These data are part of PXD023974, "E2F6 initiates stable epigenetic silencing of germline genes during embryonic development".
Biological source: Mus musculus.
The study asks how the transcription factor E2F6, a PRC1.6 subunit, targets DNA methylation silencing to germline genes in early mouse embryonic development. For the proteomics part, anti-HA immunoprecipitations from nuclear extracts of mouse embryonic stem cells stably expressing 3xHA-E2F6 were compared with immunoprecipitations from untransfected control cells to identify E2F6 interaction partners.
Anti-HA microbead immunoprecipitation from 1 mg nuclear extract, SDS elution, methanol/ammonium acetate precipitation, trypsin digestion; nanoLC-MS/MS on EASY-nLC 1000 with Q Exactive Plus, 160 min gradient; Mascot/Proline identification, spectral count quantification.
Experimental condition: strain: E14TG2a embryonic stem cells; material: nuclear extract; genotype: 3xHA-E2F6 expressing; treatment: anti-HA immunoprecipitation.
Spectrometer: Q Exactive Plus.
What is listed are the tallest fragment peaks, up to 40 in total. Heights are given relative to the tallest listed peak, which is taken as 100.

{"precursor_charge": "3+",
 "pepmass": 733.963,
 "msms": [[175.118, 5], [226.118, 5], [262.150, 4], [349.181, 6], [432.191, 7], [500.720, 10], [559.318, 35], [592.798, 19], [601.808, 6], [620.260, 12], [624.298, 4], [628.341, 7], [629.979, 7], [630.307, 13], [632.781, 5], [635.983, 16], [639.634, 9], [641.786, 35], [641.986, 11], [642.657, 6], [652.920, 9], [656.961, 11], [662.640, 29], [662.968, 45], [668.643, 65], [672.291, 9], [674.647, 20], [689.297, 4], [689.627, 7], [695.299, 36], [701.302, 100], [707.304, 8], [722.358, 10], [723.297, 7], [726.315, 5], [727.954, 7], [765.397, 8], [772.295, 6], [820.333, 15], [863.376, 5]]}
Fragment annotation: none made
Leading candidate: no reliable match